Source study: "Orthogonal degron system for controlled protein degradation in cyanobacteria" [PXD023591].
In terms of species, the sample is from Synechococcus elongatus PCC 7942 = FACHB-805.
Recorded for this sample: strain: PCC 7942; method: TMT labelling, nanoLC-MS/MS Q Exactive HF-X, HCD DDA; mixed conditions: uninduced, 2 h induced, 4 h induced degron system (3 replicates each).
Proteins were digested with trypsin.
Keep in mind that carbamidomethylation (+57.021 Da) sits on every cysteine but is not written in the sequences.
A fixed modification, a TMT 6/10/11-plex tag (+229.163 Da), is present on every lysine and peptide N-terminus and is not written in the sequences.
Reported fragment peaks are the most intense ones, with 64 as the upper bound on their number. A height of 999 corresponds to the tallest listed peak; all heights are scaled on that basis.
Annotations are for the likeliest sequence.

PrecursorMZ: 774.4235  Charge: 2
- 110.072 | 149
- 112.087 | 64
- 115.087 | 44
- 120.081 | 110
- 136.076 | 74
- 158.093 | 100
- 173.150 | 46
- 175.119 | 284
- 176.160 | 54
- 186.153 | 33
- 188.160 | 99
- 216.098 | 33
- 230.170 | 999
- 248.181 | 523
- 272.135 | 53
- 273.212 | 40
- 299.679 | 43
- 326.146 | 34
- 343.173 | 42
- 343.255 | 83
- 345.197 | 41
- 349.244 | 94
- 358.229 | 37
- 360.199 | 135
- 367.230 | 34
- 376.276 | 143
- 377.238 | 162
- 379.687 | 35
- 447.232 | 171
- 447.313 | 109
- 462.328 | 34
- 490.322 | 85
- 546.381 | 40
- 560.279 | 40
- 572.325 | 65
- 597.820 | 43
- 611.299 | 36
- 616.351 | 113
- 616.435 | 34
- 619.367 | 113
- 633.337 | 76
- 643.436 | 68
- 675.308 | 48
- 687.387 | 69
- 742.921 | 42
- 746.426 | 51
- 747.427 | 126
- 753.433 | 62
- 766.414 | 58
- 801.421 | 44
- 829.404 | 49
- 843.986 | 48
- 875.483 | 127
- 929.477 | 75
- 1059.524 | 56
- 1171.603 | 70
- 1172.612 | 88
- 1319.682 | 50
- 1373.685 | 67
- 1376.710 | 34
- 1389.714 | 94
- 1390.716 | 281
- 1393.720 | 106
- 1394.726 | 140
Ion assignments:
112.087 Imm-R-NH3
120.081 Imm-F
158.093 y1-NH3
175.119 y1
230.170 tag ion
272.135 y2-NH3
343.173 y3-NH3
349.244 a1
360.199 y3
377.238 b1
462.328 a2
490.322 b2
560.279 y5
619.367 b3
747.427 b4
801.421 y7
875.483 b5
929.477 y8
1171.603 y10
1172.612 y10 isotope
Leading candidate: FLEQQIAEANR
Conf.: near certain, 99%
Modified residues: only the fixed ones | Elemental formula: C65[13C]4H111N18[15N]O21 | Theoretical neutral mass: 1546.8306 Da | Mass error: +1.2 ppm | Matched intensity: 44%